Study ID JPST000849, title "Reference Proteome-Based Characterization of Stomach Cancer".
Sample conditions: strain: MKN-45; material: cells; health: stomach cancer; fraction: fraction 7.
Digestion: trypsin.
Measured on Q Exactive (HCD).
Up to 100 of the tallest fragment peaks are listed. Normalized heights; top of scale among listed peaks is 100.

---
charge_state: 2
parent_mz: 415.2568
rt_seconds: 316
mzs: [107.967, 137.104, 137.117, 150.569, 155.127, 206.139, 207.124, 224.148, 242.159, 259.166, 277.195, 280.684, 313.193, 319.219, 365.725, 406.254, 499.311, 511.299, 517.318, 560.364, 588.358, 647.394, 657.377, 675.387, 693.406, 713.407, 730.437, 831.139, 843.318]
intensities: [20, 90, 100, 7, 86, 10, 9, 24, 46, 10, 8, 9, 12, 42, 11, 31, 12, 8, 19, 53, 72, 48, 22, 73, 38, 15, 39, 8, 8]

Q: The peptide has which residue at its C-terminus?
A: That is lysine (K).

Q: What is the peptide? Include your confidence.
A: K(+8.01)SR(+10.01)PTSK(+8.01)
Probability correct: 90%
Close rivals: none close

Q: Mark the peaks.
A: y1-H2O (137.117); y1 (155.127); b2-H2O (206.139); b2-NH3 (207.124); b2 (224.148); y2 (242.159); precursor-H2O++ (406.254); a5 (560.364); b5 (588.358); a6 (647.394); b6-H2O (657.377); b6 (675.387); y6 (693.406)

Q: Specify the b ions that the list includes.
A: b2, b5 and b6.

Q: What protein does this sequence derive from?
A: Replication factor C subunit 1 (RFC1, P35251), residues 528 to 534.